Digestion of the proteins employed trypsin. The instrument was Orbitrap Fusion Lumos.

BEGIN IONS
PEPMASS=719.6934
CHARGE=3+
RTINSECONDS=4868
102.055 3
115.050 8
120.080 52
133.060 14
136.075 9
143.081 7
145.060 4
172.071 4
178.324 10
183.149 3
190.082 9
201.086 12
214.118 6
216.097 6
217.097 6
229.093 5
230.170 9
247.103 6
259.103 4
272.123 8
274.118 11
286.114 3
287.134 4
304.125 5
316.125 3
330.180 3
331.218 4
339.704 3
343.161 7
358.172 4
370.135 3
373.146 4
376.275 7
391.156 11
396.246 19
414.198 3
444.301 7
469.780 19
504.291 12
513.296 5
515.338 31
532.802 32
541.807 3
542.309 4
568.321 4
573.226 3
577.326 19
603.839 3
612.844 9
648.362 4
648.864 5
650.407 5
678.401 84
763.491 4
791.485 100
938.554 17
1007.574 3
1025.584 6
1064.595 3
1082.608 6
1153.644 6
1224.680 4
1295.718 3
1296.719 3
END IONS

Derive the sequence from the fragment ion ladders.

The precursor, m/z 719.6934 with charge state 3+, has neutral mass 2156.058 Da.

y ladder (C-terminus first), start = water + proton (19.018):
y? 133.060: +114.042 = tentatively N, or G + G
y? 190.082: +57.022 = G
y? 247.103: +57.021 = G
y? 304.125: +57.022 = G
y? 391.156: +87.031 = S
Intact peptide (MH+) less the final y ion: 1765.91 = a stretch that the mass alone does not identify

The b ladder begins at 1.007 (a proton) and is read from the N-terminus:
b1 331.218: +330.211 = T with the terminal +229.16
b2 444.301: +113.083 = L/I
b3 515.338: +71.037 = A
b4 678.401: +163.063 = Y
b5 791.485: +113.084 = L/I
b6 938.554: +147.069 = F
b7 1025.584: +87.030 = S
b8 1082.608: +57.024 = G
b9 1153.644: +71.036 = A
b10 1224.680: +71.036 = A
b11 1295.718: +71.038 = A

Given the precursor mass, the b ion at 1295.718 and the y ion at 391.156 break bonds that are 471.20 apart: a stretch that the mass alone does not identify

What the steps support is [TMT6plex]-TLAYLFSGAAA<471.20>SGGG<114.042>; they leave the rest open. Each L may be isoleucine.

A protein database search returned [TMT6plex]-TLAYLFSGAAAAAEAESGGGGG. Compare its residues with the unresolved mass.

471.20 = AAEAE (calculated 471.197)
114.042 = GG (calculated 114.043)
Its calculated mass is 2156.059 Da, and the precursor gives 2156.058.

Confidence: confident
Labelled peaks: b5 at 791.485 | b4 at 678.401 | imm(F) at 120.080 | b3 at 515.338 | b6 at 938.554 | y2 at 133.060 | internal-AE at 201.086 | y6 at 391.156 | imm(Y) at 136.075 | cleaved tag at 230.170 | y3 at 190.082 | internal-AAE at 272.123 | y2-H2O at 115.050 | internal-AA at 143.081 | b2 at 444.301 | internal-AAAE at 343.161 | b8 at 1082.608 | internal-SGA at 216.097 | internal-AAA at 214.118 | y4 at 247.103 | b7 at 1025.584 | b9 at 1153.644 | y5 at 304.125 | a4 at 650.407 | y4-H2O at 229.093 | internal-SGGG at 259.103 | internal-SG at 145.060 | internal-SGAA at 287.134 | a5 at 763.491 | y6-H2O at 373.146 | b10 at 1224.680 | y3-H2O at 172.071 | b1 at 331.218 | imm(E) at 102.055 | b7-H2O at 1007.574 | b8-H2O at 1064.595 | b11 isotope at 1296.719 | b11 at 1295.718 | y8-H2O at 573.226